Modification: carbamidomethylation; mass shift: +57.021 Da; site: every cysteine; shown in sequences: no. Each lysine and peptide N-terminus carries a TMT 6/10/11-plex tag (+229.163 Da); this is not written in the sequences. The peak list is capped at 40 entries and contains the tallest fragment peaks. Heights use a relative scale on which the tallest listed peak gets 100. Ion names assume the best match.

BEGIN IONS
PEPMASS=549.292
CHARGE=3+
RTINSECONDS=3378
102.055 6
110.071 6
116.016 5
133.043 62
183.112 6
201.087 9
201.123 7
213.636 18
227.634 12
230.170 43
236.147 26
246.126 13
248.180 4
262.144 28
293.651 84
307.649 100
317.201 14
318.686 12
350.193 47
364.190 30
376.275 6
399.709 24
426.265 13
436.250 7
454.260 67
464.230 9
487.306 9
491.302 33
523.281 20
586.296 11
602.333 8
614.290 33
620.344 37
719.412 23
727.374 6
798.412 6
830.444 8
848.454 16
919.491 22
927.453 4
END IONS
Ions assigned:
491.302,y2 +KD
620.344,y3 +E
719.412,y4 +V
848.454,y5 +E
919.491,y6 +A
317.201,b1 +S
454.260,b2 +H
227.634,b2++
614.290,b3 +C
307.649,b3++
727.374,b4 +I
364.190,b4++
798.412,b5 +A
399.709,b5++
927.453,b6 +E
464.230,b6++
602.333,y3-H2O
830.444,y5-H2O
436.250,b2-H2O
426.265,a2
586.296,a3
201.087,int. AE
487.306,int. EK
102.055,immonium E
110.071,immonium H
133.043,immonium C(cam)
230.170,whole tag
Putative peptide: SHCIAEVEKD (near certain)
Modified residues: only the fixed ones
Molecular formula: C64[13C]8H118N16[15N]2O23S
Theoretical neutral mass: 1644.8547 Da
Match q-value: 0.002
Source protein: Albumin (ALB, P02769)
Organism: Bos taurus
Neutral mass: 1644.854 Da
Peptide ends: one end was not made by the enzyme
Order not shown by the fragments: K9-D10

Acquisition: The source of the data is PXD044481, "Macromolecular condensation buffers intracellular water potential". Sample organism: Mus musculus. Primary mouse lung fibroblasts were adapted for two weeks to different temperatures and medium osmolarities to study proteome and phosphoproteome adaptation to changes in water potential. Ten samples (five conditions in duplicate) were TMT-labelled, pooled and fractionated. Enzyme: trypsin. Spectra from Q Exactive, fragmentation method HCD.